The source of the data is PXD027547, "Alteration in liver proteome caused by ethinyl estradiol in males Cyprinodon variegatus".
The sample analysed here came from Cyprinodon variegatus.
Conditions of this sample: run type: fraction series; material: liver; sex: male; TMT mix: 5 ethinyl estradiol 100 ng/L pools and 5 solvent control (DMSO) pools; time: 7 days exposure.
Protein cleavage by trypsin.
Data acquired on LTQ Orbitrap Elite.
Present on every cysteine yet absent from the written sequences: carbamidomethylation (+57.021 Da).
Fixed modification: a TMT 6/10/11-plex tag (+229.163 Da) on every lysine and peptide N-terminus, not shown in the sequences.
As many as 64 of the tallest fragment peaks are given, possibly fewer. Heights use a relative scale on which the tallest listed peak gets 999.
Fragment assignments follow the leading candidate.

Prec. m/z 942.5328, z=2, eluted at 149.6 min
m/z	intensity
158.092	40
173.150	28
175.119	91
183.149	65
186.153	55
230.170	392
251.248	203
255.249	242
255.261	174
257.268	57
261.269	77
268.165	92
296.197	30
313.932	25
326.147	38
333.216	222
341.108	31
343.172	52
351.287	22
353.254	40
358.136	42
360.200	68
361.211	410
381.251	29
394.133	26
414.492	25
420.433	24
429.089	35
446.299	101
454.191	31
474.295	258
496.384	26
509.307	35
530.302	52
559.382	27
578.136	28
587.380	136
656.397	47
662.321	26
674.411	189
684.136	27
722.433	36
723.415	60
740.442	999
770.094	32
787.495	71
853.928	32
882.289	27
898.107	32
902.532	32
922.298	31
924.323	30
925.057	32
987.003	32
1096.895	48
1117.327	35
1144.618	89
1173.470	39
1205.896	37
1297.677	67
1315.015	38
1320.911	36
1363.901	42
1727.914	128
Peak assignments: 175.119 is y1 +R; 360.200 is y3 +QG; 530.302 is y5 +GI; 740.442 is y7 +PL; 1297.677 is y12; 361.211 is b1 +M; 474.295 is b2 +I; 587.380 is b3 +I; 674.411 is b4 +S; 787.495 is b5 +I; 1144.618 is b8 +NQD; 158.092 is y1-17; 343.172 is y3-17; 723.415 is y7-17; 656.397 is b4-18; 333.216 is a1; 446.299 is a2; 559.382 is a3; 268.165 is internal PLG; 358.136 is internal NQD; 381.251 is internal PLGI; 509.307 is internal PLGIQ; 230.170 is tag ion
Peptide: MIISINQDPLGIQGR (confidence 0.99)
Mods: only the fixed ones
Elemental formula: C79[13C]4H143N22[15N]O24S
Calculated mass: 1883.0502 Da
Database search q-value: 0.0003
Organism: Cyprinodon variegatus